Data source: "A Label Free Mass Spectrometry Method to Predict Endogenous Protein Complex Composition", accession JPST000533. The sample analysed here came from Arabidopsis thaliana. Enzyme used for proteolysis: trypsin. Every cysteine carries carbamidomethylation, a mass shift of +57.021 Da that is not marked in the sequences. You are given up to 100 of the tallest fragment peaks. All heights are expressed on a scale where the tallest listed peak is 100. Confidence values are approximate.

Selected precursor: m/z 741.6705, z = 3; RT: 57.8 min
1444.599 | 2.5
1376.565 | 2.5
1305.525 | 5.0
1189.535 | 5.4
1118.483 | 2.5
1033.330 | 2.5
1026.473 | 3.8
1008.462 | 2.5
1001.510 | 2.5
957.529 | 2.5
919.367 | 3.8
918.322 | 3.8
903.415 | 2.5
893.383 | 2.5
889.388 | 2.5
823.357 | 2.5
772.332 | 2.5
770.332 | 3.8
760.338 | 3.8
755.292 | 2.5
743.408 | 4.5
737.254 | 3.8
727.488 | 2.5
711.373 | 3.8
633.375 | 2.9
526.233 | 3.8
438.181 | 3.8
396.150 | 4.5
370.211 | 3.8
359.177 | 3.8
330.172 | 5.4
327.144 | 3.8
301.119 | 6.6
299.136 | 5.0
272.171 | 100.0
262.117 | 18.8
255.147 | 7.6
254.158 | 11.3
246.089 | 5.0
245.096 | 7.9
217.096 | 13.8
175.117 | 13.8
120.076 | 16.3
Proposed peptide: FNIDSAGTIDYHEGNMADPR - 0.90
Share of listed intensity explained: 48% | Bond coverage: 5 of 19 | Order not shown by the fragments: F1-N2, I3-H12, G14-D18
Assignments:
175.117  y1
246.089  NM internal
255.147  y2-NH3
262.117  b2
272.171  y2
760.338  y7
889.388  y8